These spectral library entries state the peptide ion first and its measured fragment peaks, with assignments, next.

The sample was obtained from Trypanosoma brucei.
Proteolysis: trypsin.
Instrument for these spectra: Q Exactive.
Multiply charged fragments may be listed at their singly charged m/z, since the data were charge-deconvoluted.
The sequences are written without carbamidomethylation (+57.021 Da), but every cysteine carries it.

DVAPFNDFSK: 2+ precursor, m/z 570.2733
{854.406, 100} = y7+
{187.108, 83} = a2+
{215.103, 54} = b2+
{120.081, 27} = immonium F
{136.076, 26}
{129.103, 23} = y1-H2O+
{757.352, 22} = y6+
{610.285, 19} = y5+
{251.103, 17}
{925.441, 16} = y8+
{147.113, 14} = y1+
{102.055, 12}
{110.072, 12}
{143.118, 11} = internal VA-CO
{474.197, 10} = internal PFND
{171.113, 9} = internal VA
{217.134, 9} = internal PF-CO
{175.119, 8}
{245.128, 7} = internal PF
{584.316, 7}
{169.097, 7} = internal AP
{622.323, 6}
{130.087, 6} = y1-NH3+
{381.213, 6} = y3+
{657.297, 5}
{185.165, 5}
{141.102, 5} = internal AP-CO
{740.341, 5}
{101.071, 5}
{286.139, 4} = b3+
{359.171, 4} = internal PFN
{377.147, 4} = internal FND
{159.092, 4}
{600.272, 4}
{496.238, 4} = y4+
{444.247, 4}
{159.077, 4}
{733.378, 4}
{463.225, 3} = y8++
{142.086, 3}
Reliability: 0.99

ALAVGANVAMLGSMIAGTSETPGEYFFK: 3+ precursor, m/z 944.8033
{887.434, 100} = y7+
{256.166, 45} = b3+
{988.475, 34} = y8+
{133.061, 26}
{157.134, 25} = a2+
{185.128, 24} = b2+
{104.053, 24} = immonium M
{1362.597, 22} = y12+
{441.251, 20} = y3+
{1204.548, 15} = y10+
{294.182, 14} = y2+
{120.081, 13} = immonium F
{604.313, 10} = y4+
{147.113, 9} = y1+
{284.125, 8} = internal PGE
{1433.642, 8} = y13+
{204.099, 8}
{1138.607, 7} = b13-NH3+
{1117.524, 6} = y9+
{175.119, 6}
{1345.614, 6} = y12-NH3+
{679.379, 6} = b8-NH3+
{129.102, 5} = y1-H2O+
{898.486, 5} = b10+
{136.076, 5} = immonium Y
{257.126, 5}
{969.520, 5}
{471.258, 5}
{313.190, 4}
{483.296, 4} = b6+
{597.332, 4} = b7+
{953.481, 4}
{1519.713, 4}
{729.254, 4}
{1137.591, 4} = b13-H2O+
{2905.135, 4}
{187.070, 4} = internal GE
{1306.611, 4}
{101.072, 3}
{1114.262, 3}
Reliability: 0.99